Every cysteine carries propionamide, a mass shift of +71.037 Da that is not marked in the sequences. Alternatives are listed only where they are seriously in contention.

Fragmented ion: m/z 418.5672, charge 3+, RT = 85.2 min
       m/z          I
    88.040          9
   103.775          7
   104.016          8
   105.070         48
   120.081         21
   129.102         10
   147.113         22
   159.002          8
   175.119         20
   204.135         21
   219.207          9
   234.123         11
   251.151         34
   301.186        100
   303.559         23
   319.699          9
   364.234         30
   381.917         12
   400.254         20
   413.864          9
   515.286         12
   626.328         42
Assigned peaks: y1 +K = 147.11, y2 +G = 204.14, y3 +P = 301.19, y4 +V = 400.25, y5 +D = 515.29, b2 +LH = 251.15, b3 +L = 364.23, b5 +FD = 626.33, y1-H2O = 129.10, D immonium = 88.04, F immonium = 120.08
Rank 1: LHLFDIDVPGK
Match probability: 99%
Chemical formula: C59H92N14O16; Error: -1.4 ppm; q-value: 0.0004; Source protein: Omega-amidase NIT2 (NIT2, Q2T9R6); Protein positions: 113-123; Species: Bos taurus

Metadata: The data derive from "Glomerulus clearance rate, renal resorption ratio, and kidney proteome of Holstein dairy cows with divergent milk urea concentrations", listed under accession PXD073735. The sample comes from Bos taurus. The sample: strain: German Holstein; material: kidney cortex and medulla; medium: total mixed ration, 15% crude protein. Proteolysis: trypsin. The instrument was Q Exactive HF.